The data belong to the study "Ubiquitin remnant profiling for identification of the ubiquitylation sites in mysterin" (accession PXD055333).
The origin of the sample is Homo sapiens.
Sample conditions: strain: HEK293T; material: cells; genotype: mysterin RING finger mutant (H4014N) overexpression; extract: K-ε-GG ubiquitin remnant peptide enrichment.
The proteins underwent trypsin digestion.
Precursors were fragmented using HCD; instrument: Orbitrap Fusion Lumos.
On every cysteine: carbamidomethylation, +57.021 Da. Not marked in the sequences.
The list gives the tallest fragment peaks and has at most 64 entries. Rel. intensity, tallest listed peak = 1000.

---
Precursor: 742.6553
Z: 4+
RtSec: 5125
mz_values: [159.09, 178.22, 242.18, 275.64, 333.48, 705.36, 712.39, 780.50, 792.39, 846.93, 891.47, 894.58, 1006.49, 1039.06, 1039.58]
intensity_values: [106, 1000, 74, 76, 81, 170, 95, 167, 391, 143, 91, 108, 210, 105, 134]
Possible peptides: {"IKVPTQIIWGK[GG]QDQVLDVSGADMLAK": "60%", "anything else": "40%"}
Measured neutral mass: 2966.592 Da
Annotation: 705.36: y7, 792.39: y8, 891.47: y9, 1006.49: y10, 242.18: b2, 780.50: b7, 1039.06: b17^2+, 159.09: imm. W